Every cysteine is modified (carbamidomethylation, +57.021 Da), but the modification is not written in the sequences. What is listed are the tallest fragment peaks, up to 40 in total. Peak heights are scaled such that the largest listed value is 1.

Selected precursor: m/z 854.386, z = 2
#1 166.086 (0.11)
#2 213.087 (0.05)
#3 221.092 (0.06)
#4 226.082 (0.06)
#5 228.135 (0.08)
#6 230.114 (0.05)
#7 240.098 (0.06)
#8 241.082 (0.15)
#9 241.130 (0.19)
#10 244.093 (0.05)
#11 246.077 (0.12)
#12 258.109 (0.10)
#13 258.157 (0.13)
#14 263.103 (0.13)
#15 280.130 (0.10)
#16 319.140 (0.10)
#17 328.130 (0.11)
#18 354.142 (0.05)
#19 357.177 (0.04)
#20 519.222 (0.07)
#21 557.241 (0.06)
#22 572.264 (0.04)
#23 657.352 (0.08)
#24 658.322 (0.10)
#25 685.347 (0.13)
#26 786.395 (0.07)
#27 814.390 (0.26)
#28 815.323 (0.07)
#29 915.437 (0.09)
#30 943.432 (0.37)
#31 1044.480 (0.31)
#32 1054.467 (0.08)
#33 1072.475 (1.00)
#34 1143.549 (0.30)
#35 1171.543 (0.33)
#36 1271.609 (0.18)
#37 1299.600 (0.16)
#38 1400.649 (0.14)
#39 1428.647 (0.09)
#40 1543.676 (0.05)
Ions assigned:
ion	m/z
y1+	166.086
int EN-H2O	226.082
int VQ	228.135
int QE-CO	230.114
int QE-H2O	240.098
b2-NH3+	241.130
int EN	244.093
int QE	258.109
b2+	258.157
y2-NH3+	263.103
y2+	280.130
int EVQ	357.177
y4-H2O+	519.222
int PCGLE	557.241
b5+	572.264
a6+	657.352
b6+	685.347
a7+	786.395
b7+	814.390
a8+	915.437
b8+	943.432
a9+	1044.480
b9-H2O+	1054.467
b9+	1072.475
a10+	1143.549
b10+	1171.543
a11+	1271.609
b11+	1299.600
a12+	1400.649
b12+	1428.647
Hits:
#1 TRPCGLEEEVQENF [high, 99%]
Mods: only the fixed ones | Chemical formula: C71H110N20O27S | Share of listed intensity explained: 85% | Bonds covered: 10 of 13 | Protein match: Prolyl 4-hydroxylase subunit alpha-2 (phy-2, Q20065) | Residues: 515-528 | Organism: Caenorhabditis elegans

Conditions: The sample analysed here came from Caenorhabditis elegans. Recorded for this sample: strain: syp-4::ha(ie29); gfp::cosa-1(meIs8); genotype: HA-tagged SYP-4, GFP-tagged COSA-1; material: meiotic nuclei from germline; time: young adult (48 hours after L1); medium: peptone-enriched nematode growth medium with E. coli OP50; treatment: bait: anti-HA antibody (SYP-4::HA); extract: anti-HA immunoprecipitation, in-gel digestion. Digestion enzyme: chymotrypsin.